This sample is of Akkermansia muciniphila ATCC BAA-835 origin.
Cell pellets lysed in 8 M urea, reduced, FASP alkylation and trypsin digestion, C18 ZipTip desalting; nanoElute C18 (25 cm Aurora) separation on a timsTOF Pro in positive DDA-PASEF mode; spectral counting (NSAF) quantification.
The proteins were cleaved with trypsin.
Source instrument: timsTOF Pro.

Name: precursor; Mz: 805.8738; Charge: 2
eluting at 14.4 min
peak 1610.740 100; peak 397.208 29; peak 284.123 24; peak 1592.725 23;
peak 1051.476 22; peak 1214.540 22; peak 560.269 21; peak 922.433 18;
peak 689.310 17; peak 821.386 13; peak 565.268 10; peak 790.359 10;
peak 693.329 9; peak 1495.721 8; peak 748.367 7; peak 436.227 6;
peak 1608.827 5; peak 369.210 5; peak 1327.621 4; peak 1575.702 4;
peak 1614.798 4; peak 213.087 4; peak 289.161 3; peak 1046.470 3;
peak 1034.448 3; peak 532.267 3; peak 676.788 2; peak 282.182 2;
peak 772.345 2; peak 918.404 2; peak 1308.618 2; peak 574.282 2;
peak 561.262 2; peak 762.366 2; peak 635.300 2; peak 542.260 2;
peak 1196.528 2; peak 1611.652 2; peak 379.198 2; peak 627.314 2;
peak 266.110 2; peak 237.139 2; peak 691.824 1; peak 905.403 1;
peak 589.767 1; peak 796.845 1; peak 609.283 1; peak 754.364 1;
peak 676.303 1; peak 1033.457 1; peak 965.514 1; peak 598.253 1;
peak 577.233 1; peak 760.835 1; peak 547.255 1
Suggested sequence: DPALYETQQEFNR (firm)
Modified residues: none
Molecular formula: C70H103N19O25
Error: -2.6 ppm
Explained intensity: 85%
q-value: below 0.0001
Protein match: DUF4381 domain-containing protein (Amuc_1779, B2UMP1)
Residues the ladder does not order: N12-R13
Labelled peaks: 1610.74 is p; 397.21 is b4; 284.12 is b3; 1051.48 is y8; 1214.54 is y9; 560.27 is b5; 922.43 is y7; 689.31 is b6; 821.39 is y6; 565.27 is y4; 790.36 is b7; 693.33 is y5; 1495.72 is y12; 748.37 is y12^2; 436.23 is y3; 369.21 is a4; 1327.62 is y10; 213.09 is b2; 289.16 is y2; 1046.47 is b9; 1034.45 is y8-NH3; 282.18 is internal PAL; 772.35 is b7-H2O; 574.28 is internal PALYE; 762.37 is a7; 542.26 is b5-H2O; 1196.53 is y9-H2O; 379.20 is b4-H2O; 266.11 is b3-H2O; 905.40 is y7-NH3; 676.30 is y5-NH3; 1033.46 is y8-H2O; 547.26 is y4-H2O